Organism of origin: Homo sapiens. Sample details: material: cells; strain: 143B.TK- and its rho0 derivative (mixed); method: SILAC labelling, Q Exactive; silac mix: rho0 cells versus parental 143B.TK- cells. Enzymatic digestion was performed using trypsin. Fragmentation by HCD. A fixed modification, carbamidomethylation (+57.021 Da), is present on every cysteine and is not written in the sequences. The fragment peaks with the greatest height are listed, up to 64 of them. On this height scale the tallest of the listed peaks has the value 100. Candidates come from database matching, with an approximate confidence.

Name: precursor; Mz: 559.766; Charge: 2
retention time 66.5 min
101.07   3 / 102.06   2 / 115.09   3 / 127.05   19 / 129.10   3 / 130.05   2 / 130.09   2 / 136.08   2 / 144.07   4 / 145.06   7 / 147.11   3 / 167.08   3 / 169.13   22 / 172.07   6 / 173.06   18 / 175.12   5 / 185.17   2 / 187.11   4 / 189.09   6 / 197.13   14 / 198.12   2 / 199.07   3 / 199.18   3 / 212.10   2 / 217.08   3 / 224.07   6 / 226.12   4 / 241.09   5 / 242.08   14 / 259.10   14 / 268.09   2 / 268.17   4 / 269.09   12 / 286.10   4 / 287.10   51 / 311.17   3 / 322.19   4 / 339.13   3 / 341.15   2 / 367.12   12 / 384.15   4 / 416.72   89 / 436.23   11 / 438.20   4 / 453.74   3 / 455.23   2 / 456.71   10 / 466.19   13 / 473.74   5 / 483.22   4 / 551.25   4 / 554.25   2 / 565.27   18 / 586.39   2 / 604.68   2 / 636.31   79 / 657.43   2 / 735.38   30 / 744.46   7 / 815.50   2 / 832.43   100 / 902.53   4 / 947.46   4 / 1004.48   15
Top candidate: NGN(deam)PVAENFR (0.80); N(deam)GNPVAENFR (0.20)
Too few site-determining ions to place the modification firmly.
Source protein: Prostaglandin reductase 2 (PTGR2, Q8N8N7)
Identified fragments (best match): imm. E 102.06, int(GN(deam)-CO) 145.06, int(PV-CO) 169.13, b2 172.07, int(GN(deam)) 173.06, y1 175.12, int(PV) 197.13, a3 259.10, int(PVA) 268.17, b3-H2O 269.09, b3 287.10, y2 322.19, b4-NH3 367.12, b4 384.15, y7++ 416.72, y3 436.23, a5 455.23, b5-NH3 466.19, b5 483.22, precursor-NH3++ 551.25, b6 554.25, y4 565.27, y5 636.31, y6 735.38, y7 832.43, y8 947.46, y9 1004.48